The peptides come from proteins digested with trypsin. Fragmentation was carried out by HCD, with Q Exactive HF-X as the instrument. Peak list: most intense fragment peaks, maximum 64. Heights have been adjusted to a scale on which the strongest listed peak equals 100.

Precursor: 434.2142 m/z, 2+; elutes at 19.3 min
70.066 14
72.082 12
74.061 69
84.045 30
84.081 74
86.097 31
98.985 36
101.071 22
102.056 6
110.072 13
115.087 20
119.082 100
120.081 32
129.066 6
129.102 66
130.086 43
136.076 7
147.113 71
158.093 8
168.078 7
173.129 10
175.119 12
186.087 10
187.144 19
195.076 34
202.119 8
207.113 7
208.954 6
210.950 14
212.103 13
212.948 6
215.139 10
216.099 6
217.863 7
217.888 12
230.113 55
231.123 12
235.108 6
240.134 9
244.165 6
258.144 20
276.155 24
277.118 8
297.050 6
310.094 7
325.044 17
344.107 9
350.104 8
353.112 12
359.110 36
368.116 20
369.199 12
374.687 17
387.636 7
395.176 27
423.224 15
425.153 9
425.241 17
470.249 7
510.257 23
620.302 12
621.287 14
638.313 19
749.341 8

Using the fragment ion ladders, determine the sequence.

A precursor at m/z 434.2142 with charge 2+ means a neutral mass of 866.414 Da.

y series, read from the C-terminus, beginning at water plus a proton (19.018):
y1 147.113: +128.095 = K
y2 276.155: +129.042 = E
y3 423.224: +147.069 = F
y4 510.257: +87.033 = S
y5 638.313: +128.056 = Q
From: last y ion; to: whole peptide (MH+); difference: 229.11 = a mass that would fit Q + T

Putting the steps together: [gap 229.11]QSFEK. This is not a full sequence.

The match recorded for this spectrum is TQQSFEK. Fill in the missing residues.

- TQ: calculated 229.106, observed 229.11
Its calculated mass is 866.413 Da, and the precursor gives 866.414.

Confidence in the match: secure
Identified fragments: 74.06 (a1), 84.05 (imm. E-H2O), 84.08 (imm. K-NH3), 101.07 (imm. Q), 102.06 (imm. E), 120.08 (imm. F), 129.10 (y1-H2O), 130.09 (y1-NH3), 147.11 (y1), 202.12 (a2), 212.10 (b2-H2O), 230.11 (b2), 258.14 (y2-H2O), 276.16 (y2), 374.69 (y6-H2O++), 423.22 (y3), 510.26 (y4), 620.30 (y5-H2O), 621.29 (y5-NH3), 638.31 (y5), 749.34 (y6-NH3)